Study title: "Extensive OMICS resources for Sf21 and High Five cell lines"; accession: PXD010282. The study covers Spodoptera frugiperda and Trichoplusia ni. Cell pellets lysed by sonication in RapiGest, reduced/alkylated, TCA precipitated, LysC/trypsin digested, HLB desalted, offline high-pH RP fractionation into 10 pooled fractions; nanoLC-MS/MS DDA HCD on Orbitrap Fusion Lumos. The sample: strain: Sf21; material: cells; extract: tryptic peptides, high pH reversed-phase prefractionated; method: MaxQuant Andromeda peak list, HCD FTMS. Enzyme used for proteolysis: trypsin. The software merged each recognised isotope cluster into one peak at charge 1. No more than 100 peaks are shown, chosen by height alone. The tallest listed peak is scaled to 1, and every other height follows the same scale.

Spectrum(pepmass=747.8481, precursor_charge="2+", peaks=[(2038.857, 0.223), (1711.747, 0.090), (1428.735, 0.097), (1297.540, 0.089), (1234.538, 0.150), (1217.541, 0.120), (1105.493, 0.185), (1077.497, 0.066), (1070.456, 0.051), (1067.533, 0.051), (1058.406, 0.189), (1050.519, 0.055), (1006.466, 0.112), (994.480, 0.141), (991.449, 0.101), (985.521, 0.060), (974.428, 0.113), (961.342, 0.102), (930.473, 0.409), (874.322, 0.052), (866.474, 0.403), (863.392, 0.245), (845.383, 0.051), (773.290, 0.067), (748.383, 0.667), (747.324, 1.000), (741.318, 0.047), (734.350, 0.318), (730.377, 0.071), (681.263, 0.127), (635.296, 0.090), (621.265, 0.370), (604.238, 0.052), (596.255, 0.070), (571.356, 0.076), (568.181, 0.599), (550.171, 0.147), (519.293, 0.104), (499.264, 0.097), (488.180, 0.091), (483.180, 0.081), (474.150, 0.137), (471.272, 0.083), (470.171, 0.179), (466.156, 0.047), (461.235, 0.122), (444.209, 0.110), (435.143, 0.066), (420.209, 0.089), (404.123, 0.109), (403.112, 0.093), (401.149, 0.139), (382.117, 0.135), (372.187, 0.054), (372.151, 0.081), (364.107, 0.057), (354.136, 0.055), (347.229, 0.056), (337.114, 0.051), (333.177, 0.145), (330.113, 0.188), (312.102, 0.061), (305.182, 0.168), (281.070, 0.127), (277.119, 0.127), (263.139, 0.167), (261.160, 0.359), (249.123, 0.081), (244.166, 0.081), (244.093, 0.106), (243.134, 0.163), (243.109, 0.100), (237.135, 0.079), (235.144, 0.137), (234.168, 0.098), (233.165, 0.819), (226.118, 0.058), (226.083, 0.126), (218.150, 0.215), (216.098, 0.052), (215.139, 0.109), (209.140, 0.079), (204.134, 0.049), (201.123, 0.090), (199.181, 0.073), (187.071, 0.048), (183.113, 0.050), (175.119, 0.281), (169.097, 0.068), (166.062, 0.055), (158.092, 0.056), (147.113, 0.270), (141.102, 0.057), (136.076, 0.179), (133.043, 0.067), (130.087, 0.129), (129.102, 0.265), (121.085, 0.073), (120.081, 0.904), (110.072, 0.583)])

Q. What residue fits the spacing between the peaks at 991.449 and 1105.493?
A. The gap equals 114.044 and corresponds to asparagine (N), which has a residue mass of 114.043.

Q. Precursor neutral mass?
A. It is 1493.682 Da, since (m/z − 1.00728) × 2 gives that value.

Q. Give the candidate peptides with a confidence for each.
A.
1. LFENQELC(cam)QDAK	95%
2. LFENQEIC(cam)QDAK	5%

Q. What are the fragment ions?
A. 120.081 = imm(F), 121.085 = imm(F) iso1, 129.102 = y1-H2O, 130.087 = y1-NH3, 133.043 = imm(C(cam)), 147.113 = y1, 201.123 = y2-NH3, 218.150 = y2, 233.165 = a2, 234.168 = a2 iso1, 261.160 = b2, 333.177 = y3, 372.151 = int(ENQ), 404.123 = int(C(cam)QD), 444.209 = y4-NH3, 461.235 = y4, 604.238 = y5-NH3, 621.265 = y5, 734.350 = y6, 845.383 = y7-H2O, 863.392 = y7, 974.428 = y8-NH3, 991.449 = y8, 1105.493 = y9, 1234.538 = y10